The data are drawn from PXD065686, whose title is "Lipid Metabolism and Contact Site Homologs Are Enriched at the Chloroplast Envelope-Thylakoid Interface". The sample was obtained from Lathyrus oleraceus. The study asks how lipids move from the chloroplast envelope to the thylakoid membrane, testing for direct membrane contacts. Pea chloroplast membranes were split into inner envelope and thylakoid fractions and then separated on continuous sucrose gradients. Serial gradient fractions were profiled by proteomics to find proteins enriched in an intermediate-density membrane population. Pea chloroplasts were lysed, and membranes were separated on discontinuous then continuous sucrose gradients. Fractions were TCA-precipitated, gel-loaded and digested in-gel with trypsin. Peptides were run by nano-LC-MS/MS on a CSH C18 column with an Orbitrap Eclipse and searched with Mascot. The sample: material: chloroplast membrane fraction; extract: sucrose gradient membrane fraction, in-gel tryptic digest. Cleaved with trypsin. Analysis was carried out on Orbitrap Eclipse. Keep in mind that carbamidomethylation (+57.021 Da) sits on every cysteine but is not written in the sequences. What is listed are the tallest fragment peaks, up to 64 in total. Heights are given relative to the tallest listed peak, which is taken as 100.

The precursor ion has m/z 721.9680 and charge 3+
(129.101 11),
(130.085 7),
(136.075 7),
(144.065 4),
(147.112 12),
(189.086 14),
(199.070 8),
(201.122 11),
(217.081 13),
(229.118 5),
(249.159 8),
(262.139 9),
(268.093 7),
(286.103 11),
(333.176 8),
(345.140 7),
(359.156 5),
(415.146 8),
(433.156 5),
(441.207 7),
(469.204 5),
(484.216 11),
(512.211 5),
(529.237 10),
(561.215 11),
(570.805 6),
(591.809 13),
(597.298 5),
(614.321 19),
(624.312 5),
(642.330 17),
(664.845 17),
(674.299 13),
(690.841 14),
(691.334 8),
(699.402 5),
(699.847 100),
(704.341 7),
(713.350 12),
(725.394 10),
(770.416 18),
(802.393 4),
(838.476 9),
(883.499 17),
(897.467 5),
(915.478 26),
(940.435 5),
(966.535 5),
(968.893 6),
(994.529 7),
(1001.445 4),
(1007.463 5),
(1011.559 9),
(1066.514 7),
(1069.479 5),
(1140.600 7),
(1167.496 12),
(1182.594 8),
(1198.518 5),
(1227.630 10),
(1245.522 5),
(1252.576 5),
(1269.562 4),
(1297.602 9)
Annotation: 129.10 y1-H2O; 130.09 y1-NH3; 136.08 imm. Y; 147.11 y1; 201.12 a2; 229.12 b2; 940.44 y7; 1069.48 y8; 1198.52 y9; 1269.56 y10
First choice: VEDSSTM[+15.9949]EAEEYDETREK (probable, 90%)
PTMs: oxidation on M7; Formula: C86H134N22O41S; Precursor error: +1.1 ppm; Matched intensity: 11%; Bonds covered: 6 of 17; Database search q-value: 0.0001; Neutral mass: 2162.882 Da